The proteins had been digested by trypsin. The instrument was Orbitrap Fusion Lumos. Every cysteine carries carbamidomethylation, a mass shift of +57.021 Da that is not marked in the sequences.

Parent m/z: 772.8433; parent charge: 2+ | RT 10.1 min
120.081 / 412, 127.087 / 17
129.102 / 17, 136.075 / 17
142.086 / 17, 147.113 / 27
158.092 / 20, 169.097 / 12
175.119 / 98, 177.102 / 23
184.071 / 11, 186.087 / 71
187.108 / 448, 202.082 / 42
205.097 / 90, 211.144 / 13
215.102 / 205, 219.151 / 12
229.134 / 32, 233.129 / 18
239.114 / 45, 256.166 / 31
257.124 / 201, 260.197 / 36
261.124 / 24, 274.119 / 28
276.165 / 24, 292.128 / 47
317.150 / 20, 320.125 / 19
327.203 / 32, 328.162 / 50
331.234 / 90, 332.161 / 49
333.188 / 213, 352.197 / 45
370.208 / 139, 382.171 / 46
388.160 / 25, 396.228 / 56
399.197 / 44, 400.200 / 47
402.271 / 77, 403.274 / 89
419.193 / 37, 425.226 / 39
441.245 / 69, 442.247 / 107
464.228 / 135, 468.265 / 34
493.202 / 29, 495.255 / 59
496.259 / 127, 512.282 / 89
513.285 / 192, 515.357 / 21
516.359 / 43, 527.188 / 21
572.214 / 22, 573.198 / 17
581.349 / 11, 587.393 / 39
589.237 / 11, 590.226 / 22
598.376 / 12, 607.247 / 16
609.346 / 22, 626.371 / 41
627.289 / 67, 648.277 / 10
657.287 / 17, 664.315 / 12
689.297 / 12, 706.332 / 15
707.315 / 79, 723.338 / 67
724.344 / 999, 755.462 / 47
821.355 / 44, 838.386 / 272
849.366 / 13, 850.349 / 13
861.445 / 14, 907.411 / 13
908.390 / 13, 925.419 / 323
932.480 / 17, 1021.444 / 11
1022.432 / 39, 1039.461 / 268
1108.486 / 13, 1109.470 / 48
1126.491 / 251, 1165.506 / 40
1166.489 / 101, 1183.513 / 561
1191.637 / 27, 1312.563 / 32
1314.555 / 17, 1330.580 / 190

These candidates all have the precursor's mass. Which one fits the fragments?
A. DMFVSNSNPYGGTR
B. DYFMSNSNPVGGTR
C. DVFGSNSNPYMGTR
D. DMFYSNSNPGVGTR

Answer: C

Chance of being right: 0.99
Marked peaks: y6 (724.344), y11 (1183.513), a2 (187.108), imm(F) (120.081), y8 (925.419), y7 (838.386), y9 (1039.461), y10 (1126.491), y3 (333.188), b2 (215.102), y12 (1330.580), y4 (464.228), y11-NH3 (1166.489), y1 (175.119), int FG (205.097), y6-NH3 (707.315), y5 (627.289), y10-NH3 (1109.470), int FGS (292.128), int SN (202.082), y11-H2O (1165.506), y9-NH3 (1022.432), b4 (419.193), y12-H2O (1312.563), int FGS-H2O (274.119), int PY (261.124), y2 (276.165), int FG-CO (177.102), y1-NH3 (158.092), int PY-CO (233.129), imm(Y) (136.075), y12-NH3^2 (657.287), y6-H2O (706.332), y8-H2O (907.411), y8-NH3 (908.390), y10-H2O (1108.486), int SN-H2O (184.071), y9-H2O (1021.444)